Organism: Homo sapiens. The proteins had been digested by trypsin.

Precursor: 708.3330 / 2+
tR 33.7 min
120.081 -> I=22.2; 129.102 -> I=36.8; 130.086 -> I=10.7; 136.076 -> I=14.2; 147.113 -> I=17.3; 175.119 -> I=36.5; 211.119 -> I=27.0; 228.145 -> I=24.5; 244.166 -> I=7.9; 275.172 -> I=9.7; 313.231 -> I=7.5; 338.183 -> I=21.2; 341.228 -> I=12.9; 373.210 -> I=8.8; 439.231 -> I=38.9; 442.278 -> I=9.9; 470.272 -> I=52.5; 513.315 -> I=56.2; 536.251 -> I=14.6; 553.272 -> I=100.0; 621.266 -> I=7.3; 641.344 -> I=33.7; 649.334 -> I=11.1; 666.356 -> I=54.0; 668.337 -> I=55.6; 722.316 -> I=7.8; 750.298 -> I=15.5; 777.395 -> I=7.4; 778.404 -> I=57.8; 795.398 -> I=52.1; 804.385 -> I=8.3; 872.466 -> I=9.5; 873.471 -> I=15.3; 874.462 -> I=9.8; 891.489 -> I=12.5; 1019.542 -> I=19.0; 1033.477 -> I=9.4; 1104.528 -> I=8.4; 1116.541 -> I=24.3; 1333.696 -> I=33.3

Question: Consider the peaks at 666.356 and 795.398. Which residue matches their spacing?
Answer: The difference is 129.042, which corresponds to glutamate (E), residue mass 129.043.

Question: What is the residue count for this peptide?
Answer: The peptide is 11 residues long.

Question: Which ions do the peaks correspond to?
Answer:
  175.119 y1 +R
  338.183 y2 +Y
  439.231 y3 +T
  553.272 y4 +N
  666.356 y5 +I
  795.398 y6 +E
  228.145 b2 +AR
  341.228 b3 +L
  470.272 b4 +E
  621.266 b5 +C[Trioxidation]
  536.251 y4-NH3
  649.334 y5-NH3
  777.395 y6-H2O
  211.119 b2-NH3
  313.231 a3
  442.278 a4
  136.076 Y immonium

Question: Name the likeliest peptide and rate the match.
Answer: ARLEC[Trioxidation]EINTYR
Posterior probability: 90%

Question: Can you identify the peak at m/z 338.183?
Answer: Ion y2 is the peak at m/z 338.183: the last 2 residues (YR), charge 1+.